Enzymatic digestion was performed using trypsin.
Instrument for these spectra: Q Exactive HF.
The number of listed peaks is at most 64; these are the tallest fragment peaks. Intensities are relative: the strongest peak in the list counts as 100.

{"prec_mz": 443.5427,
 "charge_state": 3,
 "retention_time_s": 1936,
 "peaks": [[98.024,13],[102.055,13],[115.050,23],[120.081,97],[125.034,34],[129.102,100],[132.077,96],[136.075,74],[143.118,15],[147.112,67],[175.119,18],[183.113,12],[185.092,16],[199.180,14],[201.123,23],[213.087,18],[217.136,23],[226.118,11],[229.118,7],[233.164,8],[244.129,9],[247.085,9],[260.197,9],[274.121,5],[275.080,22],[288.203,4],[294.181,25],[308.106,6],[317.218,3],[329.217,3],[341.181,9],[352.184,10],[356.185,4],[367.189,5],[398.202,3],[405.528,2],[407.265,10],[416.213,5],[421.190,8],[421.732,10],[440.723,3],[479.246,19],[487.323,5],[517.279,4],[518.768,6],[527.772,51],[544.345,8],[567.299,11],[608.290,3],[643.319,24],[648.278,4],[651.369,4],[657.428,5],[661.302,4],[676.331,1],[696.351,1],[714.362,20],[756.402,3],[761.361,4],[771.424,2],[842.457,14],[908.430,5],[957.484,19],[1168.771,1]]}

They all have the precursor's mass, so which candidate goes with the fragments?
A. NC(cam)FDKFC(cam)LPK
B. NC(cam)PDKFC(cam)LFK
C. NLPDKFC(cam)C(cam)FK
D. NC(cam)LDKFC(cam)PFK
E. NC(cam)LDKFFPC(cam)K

Answer: B (NC(cam)PDKFC(cam)LFK).

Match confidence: 0.99
Annotated peaks: y1-H2O+ = 129.102; immonium F = 120.081; y1+ = 147.112; y8++ = 527.772; y2+ = 294.181; b2+ = 275.080; y5+ = 714.362; y7+ = 957.484; y7++ = 479.246; y6+ = 842.457; y4+ = 567.299; y3+ = 407.265; y8+++ = 352.184; y6++ = 421.732; internal-PDK = 341.181; a2+ = 247.085; internal-FC(cam)L = 421.190; y8-H2O++ = 518.768; internal-PDKFC(cam)L = 761.361; internal-PDKFC(cam) = 648.278; y9+++ = 405.528